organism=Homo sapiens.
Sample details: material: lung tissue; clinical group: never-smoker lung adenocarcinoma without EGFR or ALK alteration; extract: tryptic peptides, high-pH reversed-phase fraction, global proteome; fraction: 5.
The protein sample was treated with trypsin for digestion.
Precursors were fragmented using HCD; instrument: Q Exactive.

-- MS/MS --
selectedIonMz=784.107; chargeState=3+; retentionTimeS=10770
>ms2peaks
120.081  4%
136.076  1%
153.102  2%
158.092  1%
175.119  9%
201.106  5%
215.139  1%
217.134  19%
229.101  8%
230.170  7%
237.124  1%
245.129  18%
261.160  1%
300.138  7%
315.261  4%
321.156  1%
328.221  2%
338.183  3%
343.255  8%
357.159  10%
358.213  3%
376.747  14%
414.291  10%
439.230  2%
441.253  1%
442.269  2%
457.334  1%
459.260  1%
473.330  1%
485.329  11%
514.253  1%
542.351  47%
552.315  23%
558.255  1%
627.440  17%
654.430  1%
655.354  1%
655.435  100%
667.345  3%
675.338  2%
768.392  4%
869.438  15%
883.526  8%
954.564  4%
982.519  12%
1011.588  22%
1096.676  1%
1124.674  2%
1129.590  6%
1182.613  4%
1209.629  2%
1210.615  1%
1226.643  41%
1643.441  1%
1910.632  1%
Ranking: {"(+229.16)-IAAGLPMAGIPFLTTDLTYR": "near certain, 99%"}
PTMs: a TMT 6/10/11-plex tag on the N-terminus | Chemical formula: C106[13C]4H177N24[15N]O29S | Calculated monoisotopic mass: 2349.2969 Da | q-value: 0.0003 | Species: Homo sapiens | Neutral mass: 2349.299 Da | Order taken from the database: P6-M7
Peak labels:
y1	175.12
y2	338.18
y3	439.23
y4	552.32
y5	667.35
y6	768.39
y7	869.44
y8	982.52
y9	1129.59
y10	1226.64
b1	343.26
b2	414.29
b3	485.33
b4	542.35
b5	655.44
b7	883.53
b8	954.56
b9	1011.59
b10	1124.67
y1-17	158.09
y2-17	321.16
a1	315.26
a3	457.33
a5	627.44
a10	1096.68
int(PM-28)	201.11
int(LT)	215.14
int(PF-28)	217.13
int(PM)	229.10
int(PF)	245.13
int(FL)	261.16
int(PMA)	300.14
int(PMAG)	357.16
int(IPF)	358.21
int(PFLT)	459.26
int(PFLTTD)	675.34
imm(F)	120.08
imm(Y)	136.08
tag ion	230.17